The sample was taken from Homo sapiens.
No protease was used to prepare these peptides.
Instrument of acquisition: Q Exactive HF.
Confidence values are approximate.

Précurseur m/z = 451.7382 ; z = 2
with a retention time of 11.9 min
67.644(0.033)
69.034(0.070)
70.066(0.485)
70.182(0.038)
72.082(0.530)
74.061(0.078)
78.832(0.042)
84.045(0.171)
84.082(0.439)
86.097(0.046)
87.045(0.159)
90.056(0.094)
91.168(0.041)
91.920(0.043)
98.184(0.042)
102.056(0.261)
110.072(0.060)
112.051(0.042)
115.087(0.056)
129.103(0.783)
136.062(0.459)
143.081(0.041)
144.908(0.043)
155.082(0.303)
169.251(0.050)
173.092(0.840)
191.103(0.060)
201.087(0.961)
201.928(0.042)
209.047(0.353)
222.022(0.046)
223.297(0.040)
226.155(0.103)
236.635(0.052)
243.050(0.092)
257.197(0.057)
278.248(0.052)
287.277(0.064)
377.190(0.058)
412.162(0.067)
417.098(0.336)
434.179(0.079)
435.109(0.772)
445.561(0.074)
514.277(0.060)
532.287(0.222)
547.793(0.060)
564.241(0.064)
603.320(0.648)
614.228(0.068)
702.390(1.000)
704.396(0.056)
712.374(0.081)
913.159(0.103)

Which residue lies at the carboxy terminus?
Alanine, symbol A.

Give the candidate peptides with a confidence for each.
- AEVARQGTA (almost certain, 99%)

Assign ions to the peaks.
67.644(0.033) n/a
69.034(0.070) n/a
70.066(0.485) n/a
70.182(0.038) n/a
72.082(0.530) Imm-V
74.061(0.078) Imm-T
78.832(0.042) n/a
84.045(0.171) Imm-E-H2O
84.082(0.439) n/a
86.097(0.046) n/a
87.045(0.159) n/a
90.056(0.094) y1
91.168(0.041) n/a
91.920(0.043) n/a
98.184(0.042) n/a
102.056(0.261) Imm-E
110.072(0.060) n/a
112.051(0.042) n/a
115.087(0.056) n/a
129.103(0.783) n/a
136.062(0.459) n/a
143.081(0.041) n/a
144.908(0.043) n/a
155.082(0.303) n/a
169.251(0.050) n/a
173.092(0.840) a2
191.103(0.060) y2
201.087(0.961) b2
201.928(0.042) n/a
209.047(0.353) n/a
222.022(0.046) n/a
223.297(0.040) n/a
226.155(0.103) n/a
236.635(0.052) n/a
243.050(0.092) n/a
257.197(0.057) n/a
278.248(0.052) n/a
287.277(0.064) n/a
377.190(0.058) n/a
412.162(0.067) n/a
417.098(0.336) n/a
434.179(0.079) n/a
435.109(0.772) n/a
445.561(0.074) n/a
514.277(0.060) y5-H2O
532.287(0.222) y5
547.793(0.060) n/a
564.241(0.064) n/a
603.320(0.648) y6
614.228(0.068) n/a
702.390(1.000) y7
704.396(0.056) n/a
712.374(0.081) b7
913.159(0.103) n/a

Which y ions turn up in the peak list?
y1, y2, y5, y6 and y7.

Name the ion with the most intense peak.
The identity of the m/z 702.390 peak is y7: the last 7 residues (VARQGTA), charge 1+.

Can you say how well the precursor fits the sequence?
Expected m/z 451.7381; deviation +0.1 ppm.